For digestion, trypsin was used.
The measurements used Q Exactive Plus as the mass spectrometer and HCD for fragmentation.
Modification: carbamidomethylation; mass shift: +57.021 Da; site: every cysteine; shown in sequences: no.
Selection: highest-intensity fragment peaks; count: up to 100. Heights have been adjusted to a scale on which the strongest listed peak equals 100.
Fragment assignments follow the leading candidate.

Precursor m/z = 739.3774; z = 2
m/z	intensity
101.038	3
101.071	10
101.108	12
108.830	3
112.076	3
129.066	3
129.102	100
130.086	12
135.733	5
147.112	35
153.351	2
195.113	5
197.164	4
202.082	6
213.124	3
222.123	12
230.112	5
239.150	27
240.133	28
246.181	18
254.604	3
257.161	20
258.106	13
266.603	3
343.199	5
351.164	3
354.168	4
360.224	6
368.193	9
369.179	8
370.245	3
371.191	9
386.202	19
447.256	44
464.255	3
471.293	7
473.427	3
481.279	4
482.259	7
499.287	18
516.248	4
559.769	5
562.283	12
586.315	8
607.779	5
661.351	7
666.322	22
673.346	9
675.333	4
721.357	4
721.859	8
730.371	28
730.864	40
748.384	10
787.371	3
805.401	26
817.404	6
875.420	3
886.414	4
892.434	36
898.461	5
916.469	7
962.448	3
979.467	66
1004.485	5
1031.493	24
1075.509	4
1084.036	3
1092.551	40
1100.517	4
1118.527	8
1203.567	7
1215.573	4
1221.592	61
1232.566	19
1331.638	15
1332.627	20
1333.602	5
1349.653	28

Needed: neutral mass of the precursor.
1476.740 Da, from (m/z − 1.00728) × 2.

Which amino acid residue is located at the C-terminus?
Residue: lysine (K).

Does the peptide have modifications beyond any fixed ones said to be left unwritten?
Modifications to report: none.

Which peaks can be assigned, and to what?
y1 (147.112) | y2 (246.181) | y3 (360.224) | y4 (447.256) | y5 (562.283) | y6 (661.351) | y7 (748.384) | y8 (805.401) | y9 (892.434) | y10 (979.467) | y11 (1092.551) | y12 (1221.592) | y13 (1349.653) | y13^2 (675.333) | b2 (257.161) | b3 (386.202) | b4 (499.287) | b5 (586.315) | b6 (673.346) | b7 (730.371) | b8 (817.404) | b9 (916.469) | b10 (1031.493) | b10^2 (516.248) | b11 (1118.527) | b11^2 (559.769) | b12 (1232.566) | b13 (1331.638) | b13^2 (666.322) | y1-18 (129.102) | y1-17 (130.086) | y3-17 (343.199) | y10-17 (962.448) | y13-17 (1332.627) | b2-18 (239.150) | b2-17 (240.133) | b3-18 (368.193) | b3-17 (369.179) | b4-18 (481.279) | b4-17 (482.259) | b9-18 (898.461) | b11-18 (1100.517) | b12-18^2 (607.779) | a1 (101.108) | a4 (471.293) | precursor-17^2 (730.864) | int(SN) (202.082) | int(QE-28) (230.112) | int(QE) (258.106) | int(QEL) (371.191) | immonium Q (101.071)

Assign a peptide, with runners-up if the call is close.
KQELSSGSVDSNVK
Reliability: 99%